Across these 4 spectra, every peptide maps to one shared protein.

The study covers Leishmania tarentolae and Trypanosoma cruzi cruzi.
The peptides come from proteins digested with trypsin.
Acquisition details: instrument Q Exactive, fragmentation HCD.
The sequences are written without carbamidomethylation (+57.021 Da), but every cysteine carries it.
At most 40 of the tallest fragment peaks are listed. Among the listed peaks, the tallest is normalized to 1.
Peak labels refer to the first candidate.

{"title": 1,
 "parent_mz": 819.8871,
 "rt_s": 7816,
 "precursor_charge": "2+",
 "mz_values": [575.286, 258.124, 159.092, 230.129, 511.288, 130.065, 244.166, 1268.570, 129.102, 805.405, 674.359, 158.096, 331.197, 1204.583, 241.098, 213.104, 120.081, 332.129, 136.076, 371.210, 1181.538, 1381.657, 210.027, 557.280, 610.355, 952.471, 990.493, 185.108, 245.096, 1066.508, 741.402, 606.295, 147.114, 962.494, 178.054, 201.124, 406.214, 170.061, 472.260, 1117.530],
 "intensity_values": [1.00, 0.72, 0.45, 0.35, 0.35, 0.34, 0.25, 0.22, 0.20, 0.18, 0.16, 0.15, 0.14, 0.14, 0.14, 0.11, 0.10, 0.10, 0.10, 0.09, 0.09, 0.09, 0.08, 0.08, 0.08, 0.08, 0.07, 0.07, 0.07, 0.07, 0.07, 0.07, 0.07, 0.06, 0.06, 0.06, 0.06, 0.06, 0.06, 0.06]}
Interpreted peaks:
* 120.08 = Imm-F
* 129.10 = y1-18
* 147.11 = y1
* 159.09 = Imm-W
* 201.12 = int(LS)
* 230.13 = a2
* 244.17 = y2
* 245.10 = int(PM[+15.9949])
* 258.12 = b2
* 331.20 = y3
* 332.13 = int(PM[+15.9949]S)
* 371.21 = b3
* 511.29 = y5-64
* 557.28 = y5-18
* 575.29 = y5
* 610.36 = y6-64
* 674.36 = y6
* 741.40 = y7-64
* 805.41 = y7
* 952.47 = y8
* 1066.51 = y9
* 1181.54 = y10
* 1268.57 = y11
* 1381.66 = y12
Peptide call: WALSDNFMVPM[+15.9949]SPK [almost certain]

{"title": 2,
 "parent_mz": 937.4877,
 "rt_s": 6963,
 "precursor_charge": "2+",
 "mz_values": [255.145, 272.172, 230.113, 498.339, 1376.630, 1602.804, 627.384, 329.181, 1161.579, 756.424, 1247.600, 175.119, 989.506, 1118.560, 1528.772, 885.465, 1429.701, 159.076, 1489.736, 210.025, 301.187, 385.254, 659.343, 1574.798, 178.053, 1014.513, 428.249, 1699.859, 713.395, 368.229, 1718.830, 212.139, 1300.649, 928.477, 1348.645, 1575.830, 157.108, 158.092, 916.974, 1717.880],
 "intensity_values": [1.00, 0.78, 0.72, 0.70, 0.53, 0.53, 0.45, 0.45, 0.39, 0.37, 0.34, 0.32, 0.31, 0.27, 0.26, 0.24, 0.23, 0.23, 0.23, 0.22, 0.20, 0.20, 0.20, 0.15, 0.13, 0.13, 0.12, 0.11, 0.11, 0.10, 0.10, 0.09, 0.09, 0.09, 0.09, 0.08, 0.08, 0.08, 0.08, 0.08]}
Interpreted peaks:
* 157.11 = y1-18
* 158.09 = y1-17
* 159.08 = b2
* 175.12 = y1
* 230.11 = b3
* 255.15 = y2-17
* 272.17 = y2
* 301.19 = a4
* 329.18 = b4
* 368.23 = y3-17
* 385.25 = y3
* 428.25 = b5
* 498.34 = y4
* 627.38 = y5
* 659.34 = y10^2
* 713.40 = b7
* 756.42 = y6
* 885.47 = y7
* 928.48 = precursor-18^2
* 989.51 = b9
* 1014.51 = y8
* 1118.56 = b10
* 1161.58 = y9
* 1247.60 = b11
* 1300.65 = y10-17
* 1348.65 = a12
* 1376.63 = b12
* 1429.70 = y11-17
* 1489.74 = b13
* 1528.77 = y12-17
* 1574.80 = a14
* 1602.80 = b14
* 1699.86 = b15
Peptide call: SAAVVERFEEEELLPR [almost certain]

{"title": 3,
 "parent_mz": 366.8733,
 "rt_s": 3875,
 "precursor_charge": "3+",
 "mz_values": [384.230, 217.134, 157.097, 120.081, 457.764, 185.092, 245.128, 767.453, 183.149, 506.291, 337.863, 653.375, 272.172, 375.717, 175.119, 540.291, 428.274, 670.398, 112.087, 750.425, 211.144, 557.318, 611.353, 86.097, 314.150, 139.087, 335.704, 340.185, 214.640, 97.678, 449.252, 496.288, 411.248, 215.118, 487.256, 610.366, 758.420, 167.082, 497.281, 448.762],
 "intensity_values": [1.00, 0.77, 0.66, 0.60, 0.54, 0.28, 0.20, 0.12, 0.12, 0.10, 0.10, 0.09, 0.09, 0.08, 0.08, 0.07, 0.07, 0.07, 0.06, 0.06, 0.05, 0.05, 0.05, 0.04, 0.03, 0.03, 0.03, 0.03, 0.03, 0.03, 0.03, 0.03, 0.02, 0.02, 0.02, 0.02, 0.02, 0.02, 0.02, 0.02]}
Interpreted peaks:
* 86.10 = Imm-L/I
* 112.09 = Imm-R-17
* 120.08 = Imm-F
* 157.10 = a2
* 167.08 = b2-18
* 175.12 = y1
* 183.15 = int(PL-28)
* 185.09 = b2
* 211.14 = int(PL)
* 214.64 = y3^2
* 217.13 = int(PF-28)
* 245.13 = int(PF)
* 272.17 = y2
* 314.15 = b3-18
* 335.70 = y5^2
* 337.86 = y8^3
* 340.19 = int(PLE)
* 375.72 = y6-17^2
* 384.23 = y6^2
* 411.25 = y3-17
* 428.27 = y3
* 448.76 = y7-18^2
* 449.25 = y7-17^2
* 457.76 = y7^2
* 487.26 = int(FPLE)
* 496.29 = int(PLER)
* 497.28 = y8-18^2
* 506.29 = y8^2
* 540.29 = y4-17
* 557.32 = y4
* 653.38 = y5-17
* 670.40 = y5
* 750.43 = y6-17
* 767.45 = y6
Peptide call: SPFPLERPR [almost certain]

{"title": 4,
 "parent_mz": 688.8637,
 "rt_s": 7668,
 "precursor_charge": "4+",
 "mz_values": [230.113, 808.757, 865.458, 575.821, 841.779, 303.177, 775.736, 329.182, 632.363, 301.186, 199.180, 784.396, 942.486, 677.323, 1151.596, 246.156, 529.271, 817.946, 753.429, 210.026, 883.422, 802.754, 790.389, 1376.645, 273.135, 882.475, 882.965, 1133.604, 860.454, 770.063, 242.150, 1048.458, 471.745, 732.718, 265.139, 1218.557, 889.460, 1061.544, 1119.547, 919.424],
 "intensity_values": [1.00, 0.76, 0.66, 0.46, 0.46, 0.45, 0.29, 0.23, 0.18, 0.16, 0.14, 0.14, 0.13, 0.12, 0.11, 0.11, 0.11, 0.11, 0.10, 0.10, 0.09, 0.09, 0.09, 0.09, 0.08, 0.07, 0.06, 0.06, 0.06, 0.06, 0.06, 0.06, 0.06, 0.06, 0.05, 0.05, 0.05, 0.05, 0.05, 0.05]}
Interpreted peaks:
* 230.11 = b3
* 242.15 = int(AAV)
* 265.14 = y4^2
* 301.19 = a4
* 303.18 = y2
* 329.18 = b4
* 529.27 = y4
* 575.82 = y10^2
* 632.36 = y11^2
* 732.72 = y18^3
* 753.43 = y13^2
* 775.74 = y19^3
* 784.40 = y7
* 808.76 = y20^3
* 817.95 = y14^2
* 841.78 = y21^3
* 860.45 = b8
* 865.46 = y22^3
* 882.48 = y15^2
* 1133.60 = y10-17
* 1376.65 = b12
Peptide call: SAAVVERFEEEELLPRIPGTPEQR [almost certain]

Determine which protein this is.
Uncharacterized protein (LtaPh_1301300, A0A640KC34, Leishmania tarentolae).

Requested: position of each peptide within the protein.
SPFPLERPR (52-60), SAAVVERFEEEELLPR (121-136), SAAVVERFEEEELLPRIPGTPEQR (121-144), WALSDNFMVPMSPK (233-246).

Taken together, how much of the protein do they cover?
47 out of 254 residues (19%).